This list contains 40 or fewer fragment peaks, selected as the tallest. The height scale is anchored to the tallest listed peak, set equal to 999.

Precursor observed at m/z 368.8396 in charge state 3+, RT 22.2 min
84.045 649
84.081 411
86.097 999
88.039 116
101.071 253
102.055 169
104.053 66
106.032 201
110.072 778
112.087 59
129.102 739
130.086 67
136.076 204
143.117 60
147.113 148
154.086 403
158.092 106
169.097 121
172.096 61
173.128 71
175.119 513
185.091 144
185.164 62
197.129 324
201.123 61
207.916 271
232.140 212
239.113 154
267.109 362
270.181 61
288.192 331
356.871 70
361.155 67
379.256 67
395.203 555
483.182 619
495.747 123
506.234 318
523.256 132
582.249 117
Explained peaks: 175.119 = y1 +R; 232.140 = y2 +G; 395.203 = y3 +Y; 523.256 = y4 +Q; 267.109 = b2 +HE; 483.182 = b4 +TD; 582.249 = b5 +V; 158.092 = y1-NH3; 506.234 = y4-NH3; 239.113 = a2; 84.045 = imm. E-H2O; 88.039 = imm. D; 101.071 = imm. Q; 102.055 = imm. E; 110.072 = imm. H; 112.087 = imm. R-NH3; 136.076 = imm. Y
Peptide matches:
#1 HETDVQYGR, 99%
Mods: none; Calculated mass: 1103.4996 Da; Precursor mass error: -2.4 ppm; Intensity explained: 52%; Cleavages seen: 6 of 8; Source protein: Mycothiol acetyltransferase (mshD, A0A9R0P7L9); Position in protein: 293-301; Taxon: Amycolatopsis mediterranei

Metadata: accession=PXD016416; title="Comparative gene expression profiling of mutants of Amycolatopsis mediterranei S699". Species sampled: Amycolatopsis mediterranei S699. Proteome profiling compares wild type Amycolatopsis mediterranei S699 with the mutant DCO#34, which produces 24-desmethylrifamycin B, at 42 h and 96 h of growth to study how rifamycin and its analog are made. A strain that does not produce the analog serves as negative control. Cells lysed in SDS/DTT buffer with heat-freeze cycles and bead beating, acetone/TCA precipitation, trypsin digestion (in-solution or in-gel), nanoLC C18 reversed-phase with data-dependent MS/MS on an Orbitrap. Experimental condition: material: cells. Peptides were generated by digestion with trypsin. Spectrometer: Q Exactive.